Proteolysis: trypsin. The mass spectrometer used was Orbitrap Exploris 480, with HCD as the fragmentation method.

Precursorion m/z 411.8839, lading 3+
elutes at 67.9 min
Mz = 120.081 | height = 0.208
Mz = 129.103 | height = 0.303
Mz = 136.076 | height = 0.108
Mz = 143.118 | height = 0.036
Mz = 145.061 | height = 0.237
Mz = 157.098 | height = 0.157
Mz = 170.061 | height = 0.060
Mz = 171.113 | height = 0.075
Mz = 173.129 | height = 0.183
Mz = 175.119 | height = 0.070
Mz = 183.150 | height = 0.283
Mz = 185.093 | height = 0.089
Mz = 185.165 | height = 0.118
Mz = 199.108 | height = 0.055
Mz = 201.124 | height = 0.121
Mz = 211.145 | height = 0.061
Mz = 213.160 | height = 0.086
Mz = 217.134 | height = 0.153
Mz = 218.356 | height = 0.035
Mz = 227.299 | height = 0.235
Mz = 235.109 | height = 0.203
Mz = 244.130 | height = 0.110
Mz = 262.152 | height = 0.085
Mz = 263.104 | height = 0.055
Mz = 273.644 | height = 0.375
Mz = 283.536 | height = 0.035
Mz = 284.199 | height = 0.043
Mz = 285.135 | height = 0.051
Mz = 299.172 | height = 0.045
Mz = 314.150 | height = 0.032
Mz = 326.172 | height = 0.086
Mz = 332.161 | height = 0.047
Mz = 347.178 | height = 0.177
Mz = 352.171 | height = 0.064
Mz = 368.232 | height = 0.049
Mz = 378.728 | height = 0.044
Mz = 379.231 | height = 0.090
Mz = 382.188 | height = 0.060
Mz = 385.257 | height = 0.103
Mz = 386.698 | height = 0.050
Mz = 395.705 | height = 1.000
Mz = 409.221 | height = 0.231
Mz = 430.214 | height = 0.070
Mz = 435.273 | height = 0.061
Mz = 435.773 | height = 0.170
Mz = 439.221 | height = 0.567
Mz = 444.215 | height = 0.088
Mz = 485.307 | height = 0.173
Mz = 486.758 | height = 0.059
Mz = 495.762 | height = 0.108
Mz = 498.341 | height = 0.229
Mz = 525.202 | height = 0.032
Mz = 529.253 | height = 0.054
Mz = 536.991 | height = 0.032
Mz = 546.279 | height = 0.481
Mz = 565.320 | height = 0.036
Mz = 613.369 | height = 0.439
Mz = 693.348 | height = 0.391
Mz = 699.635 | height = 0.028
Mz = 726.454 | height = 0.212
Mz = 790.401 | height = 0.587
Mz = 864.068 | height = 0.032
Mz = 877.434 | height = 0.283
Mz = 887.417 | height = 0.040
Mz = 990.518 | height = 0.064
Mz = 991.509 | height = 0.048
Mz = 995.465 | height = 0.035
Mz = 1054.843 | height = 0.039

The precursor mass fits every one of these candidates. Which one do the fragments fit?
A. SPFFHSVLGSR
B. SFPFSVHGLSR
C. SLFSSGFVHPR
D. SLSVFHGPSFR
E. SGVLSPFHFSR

E - SGVLSPFHFSR. Matched fragment ions of the b and y series: 5 for A, 6 for B, 2 for C, 3 for D and 15 for E.

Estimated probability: 0.99
Matched peaks: 120.08 = immonium F | 129.10 = internal GV-28 | 145.06 = b2 | 157.10 = internal GV | 173.13 = internal LS-28 | 175.12 = y1 | 185.09 = internal SP | 185.17 = internal VL-28 | 201.12 = internal LS | 213.16 = internal VL | 235.11 = internal FS | 244.13 = b3 | 262.15 = y2 | 273.64 = y4^2 | 285.14 = internal FH | 314.15 = internal SPF-18 | 332.16 = internal SPF | 347.18 = y5^2 | 382.19 = internal PFH | 386.70 = y6-18^2 | 395.71 = y6^2 | 409.22 = y3 | 430.21 = y7-18^2 | 439.22 = y7^2 | 495.76 = y8^2 | 529.25 = y4-17 | 546.28 = y4 | 693.35 = y5 | 790.40 = y6 | 877.43 = y7 | 990.52 = y8